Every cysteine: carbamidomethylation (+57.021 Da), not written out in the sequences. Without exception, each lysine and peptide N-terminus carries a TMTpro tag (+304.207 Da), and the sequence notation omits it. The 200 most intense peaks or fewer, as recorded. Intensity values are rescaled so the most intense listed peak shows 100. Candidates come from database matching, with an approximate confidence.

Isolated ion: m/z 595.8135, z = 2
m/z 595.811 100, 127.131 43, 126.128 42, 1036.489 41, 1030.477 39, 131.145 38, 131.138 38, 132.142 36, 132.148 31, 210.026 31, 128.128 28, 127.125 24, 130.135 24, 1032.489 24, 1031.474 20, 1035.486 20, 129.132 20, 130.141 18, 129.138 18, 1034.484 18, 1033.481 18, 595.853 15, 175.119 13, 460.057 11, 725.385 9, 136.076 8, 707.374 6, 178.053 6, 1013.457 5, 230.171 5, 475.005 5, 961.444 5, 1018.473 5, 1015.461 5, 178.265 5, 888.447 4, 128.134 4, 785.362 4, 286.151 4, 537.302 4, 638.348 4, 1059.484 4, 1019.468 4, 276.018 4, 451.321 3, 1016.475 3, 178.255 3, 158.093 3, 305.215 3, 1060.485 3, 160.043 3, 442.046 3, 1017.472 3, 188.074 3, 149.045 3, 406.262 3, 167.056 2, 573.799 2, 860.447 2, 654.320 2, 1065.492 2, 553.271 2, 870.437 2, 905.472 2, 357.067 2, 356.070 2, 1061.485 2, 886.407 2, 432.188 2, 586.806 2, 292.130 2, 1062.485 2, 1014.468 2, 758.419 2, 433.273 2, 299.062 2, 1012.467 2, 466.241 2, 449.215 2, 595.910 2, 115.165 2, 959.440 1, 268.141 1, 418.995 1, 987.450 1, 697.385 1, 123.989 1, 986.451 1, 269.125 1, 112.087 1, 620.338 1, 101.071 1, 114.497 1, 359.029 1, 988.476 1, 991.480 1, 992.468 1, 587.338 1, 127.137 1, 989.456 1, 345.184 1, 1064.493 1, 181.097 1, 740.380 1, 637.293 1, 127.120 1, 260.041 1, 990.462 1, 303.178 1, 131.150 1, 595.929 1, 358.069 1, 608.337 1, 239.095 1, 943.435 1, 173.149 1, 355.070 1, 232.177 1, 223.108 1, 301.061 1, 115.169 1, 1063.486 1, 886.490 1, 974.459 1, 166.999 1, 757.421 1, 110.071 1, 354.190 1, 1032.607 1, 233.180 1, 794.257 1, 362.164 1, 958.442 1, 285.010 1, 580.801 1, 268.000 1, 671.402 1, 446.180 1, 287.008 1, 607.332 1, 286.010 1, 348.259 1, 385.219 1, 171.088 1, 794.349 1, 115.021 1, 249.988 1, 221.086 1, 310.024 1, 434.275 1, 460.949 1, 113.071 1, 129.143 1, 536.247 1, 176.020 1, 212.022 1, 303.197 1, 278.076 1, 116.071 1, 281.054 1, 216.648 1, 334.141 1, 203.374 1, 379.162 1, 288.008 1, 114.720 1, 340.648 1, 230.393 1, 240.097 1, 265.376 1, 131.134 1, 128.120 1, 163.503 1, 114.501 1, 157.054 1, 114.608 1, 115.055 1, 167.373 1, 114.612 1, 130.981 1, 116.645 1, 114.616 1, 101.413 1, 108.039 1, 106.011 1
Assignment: TMTSYQR, high, 99%
Modifications: only the fixed ones
Theoretical neutral mass: 1189.6086 Da
Share of listed intensity explained: 56%
Neutral mass: 1189.612 Da
Order not fixed by the main ion series: none
Assignments: 101.071 is imm Q, 112.087 is imm R-NH3, 126.128 is reporter, 127.120 is reporter, 127.125 is reporter, 127.131 is reporter, 127.137 is reporter, 128.128 is reporter, 128.134 is reporter, 129.132 is reporter, 129.138 is reporter, 129.143 is reporter, 130.135 is reporter, 130.141 is reporter, 131.134 is reporter, 131.138 is reporter, 131.145 is reporter, 131.150 is reporter, 132.142 is reporter, 132.148 is reporter, 136.076 is imm Y, 158.093 is y1-NH3, 175.119 is y1, 286.151 is y2-NH3, 303.178 is y2, 305.215 is intact tag, 406.262 is b1, 449.215 is y3-NH3, 466.241 is y3, 536.247 is y4-NH3, 537.302 is b2, 553.271 is y4, 586.806 is prec-H2O²⁺, 595.811 is prec²⁺, 620.338 is b3-H2O, 637.293 is y5-NH3, 638.348 is b3, 654.320 is y5, 697.385 is a4, 707.374 is b4-H2O, 725.385 is b4, 785.362 is y6, 860.447 is a5, 870.437 is b5-H2O, 888.447 is b5

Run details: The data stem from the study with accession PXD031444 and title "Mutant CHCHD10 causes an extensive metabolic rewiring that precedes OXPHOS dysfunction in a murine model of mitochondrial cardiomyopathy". The biological material was derived from Mus musculus. Conditions of this sample: material: heart. Enzymatic digestion was performed using trypsin. For these measurements the instrument was Orbitrap Fusion Lumos and fragmentation was done by HCD.